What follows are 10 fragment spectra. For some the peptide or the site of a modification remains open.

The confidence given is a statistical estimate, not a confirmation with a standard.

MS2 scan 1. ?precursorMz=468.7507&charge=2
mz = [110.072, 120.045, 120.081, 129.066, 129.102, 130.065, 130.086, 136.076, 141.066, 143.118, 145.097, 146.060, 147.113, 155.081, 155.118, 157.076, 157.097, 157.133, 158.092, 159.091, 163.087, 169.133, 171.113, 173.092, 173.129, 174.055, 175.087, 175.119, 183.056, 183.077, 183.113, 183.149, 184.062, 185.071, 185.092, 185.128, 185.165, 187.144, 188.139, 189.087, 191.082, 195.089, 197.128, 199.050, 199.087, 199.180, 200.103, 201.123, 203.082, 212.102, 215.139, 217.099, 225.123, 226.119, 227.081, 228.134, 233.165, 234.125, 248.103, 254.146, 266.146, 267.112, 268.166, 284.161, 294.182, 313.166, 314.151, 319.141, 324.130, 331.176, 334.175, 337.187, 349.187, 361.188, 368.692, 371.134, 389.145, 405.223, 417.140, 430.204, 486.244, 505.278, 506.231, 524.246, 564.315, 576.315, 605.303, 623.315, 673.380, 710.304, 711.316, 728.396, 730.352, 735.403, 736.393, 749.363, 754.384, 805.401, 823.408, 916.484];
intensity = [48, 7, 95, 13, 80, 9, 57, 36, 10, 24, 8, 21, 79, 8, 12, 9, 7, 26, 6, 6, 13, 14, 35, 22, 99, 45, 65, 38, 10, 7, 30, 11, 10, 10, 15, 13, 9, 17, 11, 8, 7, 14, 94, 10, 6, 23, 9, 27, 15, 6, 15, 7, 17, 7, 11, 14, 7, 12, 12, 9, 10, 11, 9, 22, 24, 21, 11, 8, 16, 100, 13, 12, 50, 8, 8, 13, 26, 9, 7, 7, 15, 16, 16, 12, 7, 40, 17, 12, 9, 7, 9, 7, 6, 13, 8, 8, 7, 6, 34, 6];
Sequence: no confident match

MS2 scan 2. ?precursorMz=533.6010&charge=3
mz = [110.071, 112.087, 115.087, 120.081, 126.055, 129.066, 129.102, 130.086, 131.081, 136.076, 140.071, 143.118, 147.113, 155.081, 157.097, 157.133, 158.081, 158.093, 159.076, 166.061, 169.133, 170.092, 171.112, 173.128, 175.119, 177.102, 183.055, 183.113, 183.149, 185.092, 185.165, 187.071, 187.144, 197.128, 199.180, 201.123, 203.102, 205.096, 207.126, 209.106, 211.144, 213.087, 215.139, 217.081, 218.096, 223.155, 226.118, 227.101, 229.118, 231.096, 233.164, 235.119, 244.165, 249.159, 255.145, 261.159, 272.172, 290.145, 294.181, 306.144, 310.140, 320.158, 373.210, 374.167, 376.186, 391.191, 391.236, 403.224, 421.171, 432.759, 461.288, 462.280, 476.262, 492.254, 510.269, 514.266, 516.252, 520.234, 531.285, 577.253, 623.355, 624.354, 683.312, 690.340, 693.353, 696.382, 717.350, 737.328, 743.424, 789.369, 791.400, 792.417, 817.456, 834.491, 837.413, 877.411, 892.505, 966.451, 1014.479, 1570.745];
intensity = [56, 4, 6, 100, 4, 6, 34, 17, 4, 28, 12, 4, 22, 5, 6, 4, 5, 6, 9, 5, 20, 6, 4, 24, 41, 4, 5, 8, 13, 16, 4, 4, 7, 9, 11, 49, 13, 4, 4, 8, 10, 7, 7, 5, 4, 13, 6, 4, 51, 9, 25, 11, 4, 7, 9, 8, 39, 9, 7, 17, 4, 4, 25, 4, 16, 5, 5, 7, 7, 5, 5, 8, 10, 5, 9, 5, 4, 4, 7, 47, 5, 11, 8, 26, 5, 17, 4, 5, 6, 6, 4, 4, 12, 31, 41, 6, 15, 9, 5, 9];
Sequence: no reliable match

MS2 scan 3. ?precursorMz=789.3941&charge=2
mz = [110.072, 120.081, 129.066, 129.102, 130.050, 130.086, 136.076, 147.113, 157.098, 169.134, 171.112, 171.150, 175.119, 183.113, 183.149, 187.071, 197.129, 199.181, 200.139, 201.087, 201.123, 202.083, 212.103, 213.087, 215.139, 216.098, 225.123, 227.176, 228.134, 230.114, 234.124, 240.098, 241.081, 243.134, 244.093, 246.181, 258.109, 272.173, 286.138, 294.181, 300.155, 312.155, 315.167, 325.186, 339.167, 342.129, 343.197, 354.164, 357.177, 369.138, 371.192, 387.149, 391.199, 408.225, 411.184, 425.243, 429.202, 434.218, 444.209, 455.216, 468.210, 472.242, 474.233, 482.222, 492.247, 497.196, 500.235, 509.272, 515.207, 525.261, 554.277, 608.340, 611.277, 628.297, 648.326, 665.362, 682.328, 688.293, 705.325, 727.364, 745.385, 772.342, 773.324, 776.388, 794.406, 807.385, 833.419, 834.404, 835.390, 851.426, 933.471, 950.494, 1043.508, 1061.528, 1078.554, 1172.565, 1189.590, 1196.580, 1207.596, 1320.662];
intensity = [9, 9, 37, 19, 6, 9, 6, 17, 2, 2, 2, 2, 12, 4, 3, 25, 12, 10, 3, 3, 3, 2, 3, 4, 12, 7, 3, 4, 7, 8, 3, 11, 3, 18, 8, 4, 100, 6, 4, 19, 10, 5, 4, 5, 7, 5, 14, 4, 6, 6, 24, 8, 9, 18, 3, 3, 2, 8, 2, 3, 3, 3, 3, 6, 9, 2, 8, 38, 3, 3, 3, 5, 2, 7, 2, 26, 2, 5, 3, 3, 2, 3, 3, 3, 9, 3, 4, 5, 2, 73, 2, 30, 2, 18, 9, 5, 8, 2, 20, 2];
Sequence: (ac)-SLQEQFDKAAGDVK
P(correct): 90%
Lower-ranked matches: none
Intensity explained: 30%
Organism: Spodoptera frugiperda
Assigned peaks: F immonium 120.081, y1-H2O 129.102, b1 130.050, y1-NH3 130.086, y1 147.113, a2 215.139, b2-H2O 225.123, b2 243.134, internal-AGD 244.093, y2 246.181, internal-DKA 315.167, a3 343.197, b3-NH3 354.164, b3 371.192, internal-FDK 391.199, y5-NH3 472.242, b4-H2O 482.222, b4 500.235, b5 628.297, y9-NH3 933.471, y9 950.494, y10-NH3 1061.528, y10 1078.554, y11-H2O 1189.590, y11 1207.596

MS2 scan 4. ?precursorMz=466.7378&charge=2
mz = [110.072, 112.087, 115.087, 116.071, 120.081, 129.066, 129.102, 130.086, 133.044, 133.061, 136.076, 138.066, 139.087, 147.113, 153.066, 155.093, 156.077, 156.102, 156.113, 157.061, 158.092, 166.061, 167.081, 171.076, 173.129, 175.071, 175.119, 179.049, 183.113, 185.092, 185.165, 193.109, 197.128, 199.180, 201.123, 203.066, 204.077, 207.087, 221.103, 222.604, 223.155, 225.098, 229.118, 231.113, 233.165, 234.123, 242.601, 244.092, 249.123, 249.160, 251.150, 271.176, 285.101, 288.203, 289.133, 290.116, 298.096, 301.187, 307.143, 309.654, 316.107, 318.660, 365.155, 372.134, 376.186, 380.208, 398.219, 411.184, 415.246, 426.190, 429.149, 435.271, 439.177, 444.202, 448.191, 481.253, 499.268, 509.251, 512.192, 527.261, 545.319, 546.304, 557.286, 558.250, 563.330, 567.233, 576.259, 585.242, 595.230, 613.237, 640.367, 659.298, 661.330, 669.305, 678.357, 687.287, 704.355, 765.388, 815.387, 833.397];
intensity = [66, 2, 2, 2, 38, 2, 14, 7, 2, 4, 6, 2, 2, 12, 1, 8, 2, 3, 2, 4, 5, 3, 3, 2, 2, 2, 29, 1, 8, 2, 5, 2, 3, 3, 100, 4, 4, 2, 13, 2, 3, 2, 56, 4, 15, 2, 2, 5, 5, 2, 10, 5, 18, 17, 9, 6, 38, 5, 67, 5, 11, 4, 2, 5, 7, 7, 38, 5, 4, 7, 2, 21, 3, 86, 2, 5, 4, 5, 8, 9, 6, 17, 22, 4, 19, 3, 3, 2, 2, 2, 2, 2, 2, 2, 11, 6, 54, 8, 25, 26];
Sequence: VEFIHC(cam)K
P(correct): 98%
Lower-ranked matches: none
Intensity explained: 64%
Assigned peaks: H immonium 110.072, F immonium 120.081, y1-H2O 129.102, y1-NH3 130.086, C(cam) immonium 133.044, y1 147.113, a2 201.123, internal-IH-CO 223.155, b2 229.118, internal-IH 251.150, y2-H2O 289.133, y2-NH3 290.116, internal-HC(cam) 298.096, y2 307.143, b3 376.186, internal-FIH 398.219, y3-H2O 426.190, y3 444.202, internal-EFIH 527.261, y4 557.286, internal-FIHC(cam) 558.250, y5 704.355, y6-H2O 815.387, y6 833.397

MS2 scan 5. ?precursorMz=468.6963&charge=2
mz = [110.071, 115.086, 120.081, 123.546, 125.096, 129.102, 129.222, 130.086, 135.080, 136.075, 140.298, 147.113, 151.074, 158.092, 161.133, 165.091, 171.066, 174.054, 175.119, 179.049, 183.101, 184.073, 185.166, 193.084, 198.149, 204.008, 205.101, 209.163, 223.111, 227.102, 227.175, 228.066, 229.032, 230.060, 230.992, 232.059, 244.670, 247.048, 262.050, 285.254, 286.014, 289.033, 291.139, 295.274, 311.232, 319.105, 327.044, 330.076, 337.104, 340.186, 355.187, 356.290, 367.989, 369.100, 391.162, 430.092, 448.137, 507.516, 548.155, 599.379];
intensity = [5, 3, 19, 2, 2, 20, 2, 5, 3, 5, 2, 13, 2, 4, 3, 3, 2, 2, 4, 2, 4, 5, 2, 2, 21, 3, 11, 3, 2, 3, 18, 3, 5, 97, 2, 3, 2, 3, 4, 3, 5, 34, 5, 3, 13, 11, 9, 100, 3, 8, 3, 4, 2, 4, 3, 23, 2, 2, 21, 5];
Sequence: not identified

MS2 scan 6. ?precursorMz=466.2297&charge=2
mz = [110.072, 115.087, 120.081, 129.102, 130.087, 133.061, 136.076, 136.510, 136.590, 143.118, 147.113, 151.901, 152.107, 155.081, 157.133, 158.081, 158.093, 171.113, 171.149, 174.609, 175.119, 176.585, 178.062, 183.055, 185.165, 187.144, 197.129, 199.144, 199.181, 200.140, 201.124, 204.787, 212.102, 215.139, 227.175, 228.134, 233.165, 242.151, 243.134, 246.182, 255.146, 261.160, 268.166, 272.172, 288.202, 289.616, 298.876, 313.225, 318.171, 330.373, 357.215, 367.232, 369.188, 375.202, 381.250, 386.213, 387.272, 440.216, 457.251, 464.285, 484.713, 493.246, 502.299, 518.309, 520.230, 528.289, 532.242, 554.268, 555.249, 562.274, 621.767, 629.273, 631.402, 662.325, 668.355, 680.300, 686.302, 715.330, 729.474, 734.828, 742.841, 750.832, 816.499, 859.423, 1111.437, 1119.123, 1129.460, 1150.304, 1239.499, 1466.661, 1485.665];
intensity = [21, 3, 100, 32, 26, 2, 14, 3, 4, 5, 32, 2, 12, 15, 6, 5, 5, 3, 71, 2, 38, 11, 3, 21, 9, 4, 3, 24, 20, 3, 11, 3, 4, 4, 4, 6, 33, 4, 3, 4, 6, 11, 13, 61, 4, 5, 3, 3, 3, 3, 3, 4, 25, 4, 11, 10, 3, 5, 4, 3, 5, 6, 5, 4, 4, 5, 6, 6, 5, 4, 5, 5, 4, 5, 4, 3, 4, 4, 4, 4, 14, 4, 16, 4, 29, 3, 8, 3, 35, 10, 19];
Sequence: unidentified

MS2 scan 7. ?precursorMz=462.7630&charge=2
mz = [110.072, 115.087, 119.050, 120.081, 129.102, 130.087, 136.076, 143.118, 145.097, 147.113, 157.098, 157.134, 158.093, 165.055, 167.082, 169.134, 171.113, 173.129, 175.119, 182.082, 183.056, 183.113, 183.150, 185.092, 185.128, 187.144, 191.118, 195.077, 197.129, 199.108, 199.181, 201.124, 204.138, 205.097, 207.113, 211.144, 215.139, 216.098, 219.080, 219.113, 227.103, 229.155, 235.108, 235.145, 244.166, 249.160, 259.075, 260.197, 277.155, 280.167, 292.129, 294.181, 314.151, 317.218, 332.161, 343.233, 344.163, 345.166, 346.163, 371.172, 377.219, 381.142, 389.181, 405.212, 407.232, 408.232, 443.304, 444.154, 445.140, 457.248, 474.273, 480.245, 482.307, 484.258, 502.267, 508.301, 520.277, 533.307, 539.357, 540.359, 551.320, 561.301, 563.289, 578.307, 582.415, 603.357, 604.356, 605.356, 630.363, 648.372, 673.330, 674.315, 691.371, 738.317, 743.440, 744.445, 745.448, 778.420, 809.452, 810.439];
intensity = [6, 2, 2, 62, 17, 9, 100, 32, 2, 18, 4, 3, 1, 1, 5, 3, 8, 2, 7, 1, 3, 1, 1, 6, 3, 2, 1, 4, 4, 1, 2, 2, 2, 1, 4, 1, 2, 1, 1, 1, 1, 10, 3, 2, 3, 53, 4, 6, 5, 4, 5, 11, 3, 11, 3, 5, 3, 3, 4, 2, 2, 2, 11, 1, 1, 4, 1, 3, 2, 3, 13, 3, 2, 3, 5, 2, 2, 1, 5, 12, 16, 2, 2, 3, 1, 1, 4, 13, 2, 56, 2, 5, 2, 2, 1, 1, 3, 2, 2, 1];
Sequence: YLPSFGLK
P(correct): 60%
Lower-ranked matches: none
Assigned peaks: F immonium 120.081, y1-H2O 129.102, y1-NH3 130.087, Y immonium 136.076, internal-GL-CO 143.118, y1 147.113, internal-PS-CO 157.098, internal-PS-H2O 167.082, internal-GL 171.113, internal-LP-CO 183.150, internal-PS 185.092, internal-FG 205.097, internal-SF-CO 207.113, internal-LP 211.144, internal-SF 235.108, a2 249.160, y2 260.197, b2 277.155, internal-SFG 292.129, internal-PSF-H2O 314.151, y3 317.218, internal-PSF 332.161, internal-PSFG 389.181, internal-SFGL 405.212, internal-PSFGL 502.267, y5-H2O 533.307, y5 551.320, y6-H2O 630.363, y6 648.372, y7-H2O 743.440, b7 778.420

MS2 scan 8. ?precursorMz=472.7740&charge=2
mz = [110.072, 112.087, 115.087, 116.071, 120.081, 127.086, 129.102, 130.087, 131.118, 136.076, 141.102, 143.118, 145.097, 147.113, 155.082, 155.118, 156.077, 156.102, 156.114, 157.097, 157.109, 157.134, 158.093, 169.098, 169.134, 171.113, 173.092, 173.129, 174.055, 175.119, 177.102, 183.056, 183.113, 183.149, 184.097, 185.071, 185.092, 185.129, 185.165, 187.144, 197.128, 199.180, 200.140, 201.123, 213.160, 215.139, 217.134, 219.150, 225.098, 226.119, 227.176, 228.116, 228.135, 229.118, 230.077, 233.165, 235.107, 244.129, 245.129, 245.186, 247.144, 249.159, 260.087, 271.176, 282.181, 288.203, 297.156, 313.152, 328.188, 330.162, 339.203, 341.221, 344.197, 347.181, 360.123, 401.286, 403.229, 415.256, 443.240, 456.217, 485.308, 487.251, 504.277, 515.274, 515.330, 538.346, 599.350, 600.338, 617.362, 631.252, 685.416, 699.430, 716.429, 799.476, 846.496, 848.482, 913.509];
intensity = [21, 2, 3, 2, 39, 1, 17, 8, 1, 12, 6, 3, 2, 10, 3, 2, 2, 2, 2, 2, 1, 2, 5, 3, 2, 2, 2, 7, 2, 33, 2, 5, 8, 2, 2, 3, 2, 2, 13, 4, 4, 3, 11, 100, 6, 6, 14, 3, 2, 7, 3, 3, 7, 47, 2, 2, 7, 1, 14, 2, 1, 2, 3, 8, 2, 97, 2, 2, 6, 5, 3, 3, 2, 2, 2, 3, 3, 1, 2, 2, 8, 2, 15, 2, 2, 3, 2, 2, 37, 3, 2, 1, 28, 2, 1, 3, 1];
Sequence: DLVLTDIR
P(correct): 99%
Lower-ranked matches: none
Intensity explained: 56%
Assigned peaks: R-NH3 immonium 112.087, y1-H2O 157.109, y1-NH3 158.093, y1 175.119, internal-LV-CO 185.165, internal-LT-CO 187.144, internal-LT-H2O 197.128, a2 201.123, internal-LV 213.160, internal-LT 215.139, b2 229.118, y4-NH3^2 244.129, y2-NH3 271.176, y2 288.203, b3 328.188, y3 403.229, y7^2 415.256, y4-NH3 487.251, y4 504.277, y5-H2O 599.350, y5-NH3 600.338, y5 617.362, y6 716.429

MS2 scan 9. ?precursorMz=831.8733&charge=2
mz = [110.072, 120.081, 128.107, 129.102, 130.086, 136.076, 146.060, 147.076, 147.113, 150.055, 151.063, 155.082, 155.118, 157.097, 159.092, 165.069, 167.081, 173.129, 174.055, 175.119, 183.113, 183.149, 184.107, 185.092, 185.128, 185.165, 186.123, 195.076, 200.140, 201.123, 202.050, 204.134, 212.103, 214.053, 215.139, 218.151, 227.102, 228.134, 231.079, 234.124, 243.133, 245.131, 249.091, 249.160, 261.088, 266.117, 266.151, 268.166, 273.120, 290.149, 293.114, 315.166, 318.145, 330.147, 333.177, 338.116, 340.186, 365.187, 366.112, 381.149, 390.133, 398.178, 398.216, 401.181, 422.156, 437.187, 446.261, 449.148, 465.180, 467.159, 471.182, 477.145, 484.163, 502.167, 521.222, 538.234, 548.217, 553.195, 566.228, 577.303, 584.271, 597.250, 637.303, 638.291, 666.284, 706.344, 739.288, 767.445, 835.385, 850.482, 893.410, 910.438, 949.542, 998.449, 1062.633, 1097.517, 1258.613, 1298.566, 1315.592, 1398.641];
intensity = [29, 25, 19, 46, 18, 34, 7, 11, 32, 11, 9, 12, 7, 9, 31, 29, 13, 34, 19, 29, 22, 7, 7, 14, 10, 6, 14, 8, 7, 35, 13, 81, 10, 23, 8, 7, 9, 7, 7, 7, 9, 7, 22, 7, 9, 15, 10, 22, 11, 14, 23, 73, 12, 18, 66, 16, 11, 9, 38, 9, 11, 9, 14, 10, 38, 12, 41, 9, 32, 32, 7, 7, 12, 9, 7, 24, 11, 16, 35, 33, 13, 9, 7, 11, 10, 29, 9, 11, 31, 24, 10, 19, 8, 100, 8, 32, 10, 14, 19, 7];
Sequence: unknown

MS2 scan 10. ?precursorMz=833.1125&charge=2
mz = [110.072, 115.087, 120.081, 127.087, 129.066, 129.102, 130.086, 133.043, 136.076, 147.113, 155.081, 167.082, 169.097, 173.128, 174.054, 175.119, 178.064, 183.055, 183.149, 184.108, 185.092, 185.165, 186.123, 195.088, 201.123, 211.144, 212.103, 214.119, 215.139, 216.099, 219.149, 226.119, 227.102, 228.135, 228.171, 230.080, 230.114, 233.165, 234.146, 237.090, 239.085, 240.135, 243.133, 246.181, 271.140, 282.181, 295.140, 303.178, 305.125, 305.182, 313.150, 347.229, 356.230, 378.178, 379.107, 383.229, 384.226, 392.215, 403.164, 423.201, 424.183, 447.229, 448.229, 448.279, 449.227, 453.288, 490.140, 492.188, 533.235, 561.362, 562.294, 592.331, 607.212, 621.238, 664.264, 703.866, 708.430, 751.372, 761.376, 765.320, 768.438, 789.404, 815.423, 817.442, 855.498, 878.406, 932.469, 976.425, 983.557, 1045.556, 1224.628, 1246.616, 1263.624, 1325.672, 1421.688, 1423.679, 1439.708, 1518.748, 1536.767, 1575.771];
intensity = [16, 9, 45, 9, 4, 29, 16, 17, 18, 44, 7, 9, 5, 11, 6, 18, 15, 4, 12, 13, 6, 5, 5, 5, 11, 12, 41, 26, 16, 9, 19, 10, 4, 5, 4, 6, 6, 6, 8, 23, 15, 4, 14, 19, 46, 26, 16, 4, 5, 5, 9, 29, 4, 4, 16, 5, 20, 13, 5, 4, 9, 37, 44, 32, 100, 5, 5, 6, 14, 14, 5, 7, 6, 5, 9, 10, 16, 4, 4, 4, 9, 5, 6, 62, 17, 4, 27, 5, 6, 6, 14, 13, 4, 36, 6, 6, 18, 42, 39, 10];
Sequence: no reliable match

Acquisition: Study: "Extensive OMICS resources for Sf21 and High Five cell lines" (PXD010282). The study covers Spodoptera frugiperda and Trichoplusia ni. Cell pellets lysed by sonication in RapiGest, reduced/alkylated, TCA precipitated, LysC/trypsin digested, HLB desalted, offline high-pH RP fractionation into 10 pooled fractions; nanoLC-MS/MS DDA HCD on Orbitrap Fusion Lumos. enzyme=trypsin. Fragments with a clear isotope pattern were recalculated as singly charged ions.